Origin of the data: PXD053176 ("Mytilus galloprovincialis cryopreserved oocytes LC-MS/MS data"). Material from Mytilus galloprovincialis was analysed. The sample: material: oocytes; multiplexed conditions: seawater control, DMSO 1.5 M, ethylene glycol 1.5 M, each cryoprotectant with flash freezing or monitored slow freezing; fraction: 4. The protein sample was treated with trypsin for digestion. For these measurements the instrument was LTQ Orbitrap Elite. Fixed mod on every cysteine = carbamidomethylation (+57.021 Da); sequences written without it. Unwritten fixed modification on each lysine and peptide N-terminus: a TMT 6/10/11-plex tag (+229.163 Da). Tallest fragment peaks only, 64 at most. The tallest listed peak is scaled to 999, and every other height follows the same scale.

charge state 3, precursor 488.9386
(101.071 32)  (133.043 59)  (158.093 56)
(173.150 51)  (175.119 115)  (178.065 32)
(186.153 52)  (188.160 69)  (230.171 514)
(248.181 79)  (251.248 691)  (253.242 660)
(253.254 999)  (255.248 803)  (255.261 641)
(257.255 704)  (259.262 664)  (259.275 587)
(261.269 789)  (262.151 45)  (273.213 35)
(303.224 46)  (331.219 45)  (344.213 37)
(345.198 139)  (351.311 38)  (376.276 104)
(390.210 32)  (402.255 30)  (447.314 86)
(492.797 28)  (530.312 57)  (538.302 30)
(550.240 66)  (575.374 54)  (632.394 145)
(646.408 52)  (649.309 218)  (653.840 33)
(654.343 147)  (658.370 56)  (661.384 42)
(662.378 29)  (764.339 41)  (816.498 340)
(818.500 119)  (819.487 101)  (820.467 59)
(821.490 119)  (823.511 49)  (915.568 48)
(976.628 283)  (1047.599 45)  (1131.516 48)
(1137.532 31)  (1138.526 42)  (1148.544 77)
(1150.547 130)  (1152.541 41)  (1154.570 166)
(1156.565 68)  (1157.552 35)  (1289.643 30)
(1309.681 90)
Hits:
1. NKDVCQSR (prob. 0.90)
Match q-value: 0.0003; Source protein: Uncharacterized protein (MGAL_10B007668, A0A8B6C449); Measured neutral mass: 1463.794 Da
Fragment matches:
175.119 → y1
262.151 → y2
390.210 → y3
550.240 → y4
649.309 → y5
764.339 → y6
344.213 → b1
816.498 → b3
915.568 → b4
538.302 → b5^2
158.093 → y1-NH3
101.071 → immonium Q
133.043 → immonium C(cam)
230.171 → whole tag